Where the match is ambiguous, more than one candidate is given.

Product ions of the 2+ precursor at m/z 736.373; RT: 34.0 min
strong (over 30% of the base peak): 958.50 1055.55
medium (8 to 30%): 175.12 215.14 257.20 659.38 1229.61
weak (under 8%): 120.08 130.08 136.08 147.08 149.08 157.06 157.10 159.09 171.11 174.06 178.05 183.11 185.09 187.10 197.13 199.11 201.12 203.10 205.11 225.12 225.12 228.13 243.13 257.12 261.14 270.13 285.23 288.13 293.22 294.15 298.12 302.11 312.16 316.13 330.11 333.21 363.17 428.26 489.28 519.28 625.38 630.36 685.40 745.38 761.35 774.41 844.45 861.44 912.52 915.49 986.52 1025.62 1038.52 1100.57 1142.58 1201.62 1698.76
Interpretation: ELSSPPSDGISNLR
Confidence in the match: almost certain
Modifications: none
Chemical formula: C61H102N18O24
Intensity explained: 59%
Protein: Mitotic checkpoint protein BUB3 (LOC112289830, A0A2K1JR27)
Residues: 47-60
Stretches of unproven order: E1-L2, G9-I10, S11-L13
Peak annotations: [(1055.55, "y10"), (958.50, "y9"), (659.38, "y6"), (215.14, "a2"), (1229.61, "y12"), (175.12, "y1"), (861.44, "y8"), (228.13, "int. NL"), (1142.58, "y11"), (225.12, "b2-H2O"), (243.13, "b2"), (171.11, "int. GI"), (774.41, "y7"), (312.16, "b3-H2O"), (489.28, "y4"), (157.10, "int. SP-CO"), (185.09, "int. SP"), (519.28, "y10-H2O++"), (1038.52, "y10-NH3"), (201.12, "int. LS")]

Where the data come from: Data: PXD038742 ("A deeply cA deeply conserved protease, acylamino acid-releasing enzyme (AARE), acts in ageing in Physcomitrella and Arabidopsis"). The study examines the role of acylamino acid-releasing enzymes (AARE), proteases acting on oxidized proteins, in plant ageing in the moss Physcomitrella and in Arabidopsis. Proteomics here covers immunoprecipitations of Citrine-tagged PpAARE isoforms from Physcomitrella protonema to identify the tagged protein and its interaction partners, including other AARE isoforms. Sample details: organism: Physcomitrella patens. The enzyme used for digestion was trypsin. The peptides were measured on Q Exactive.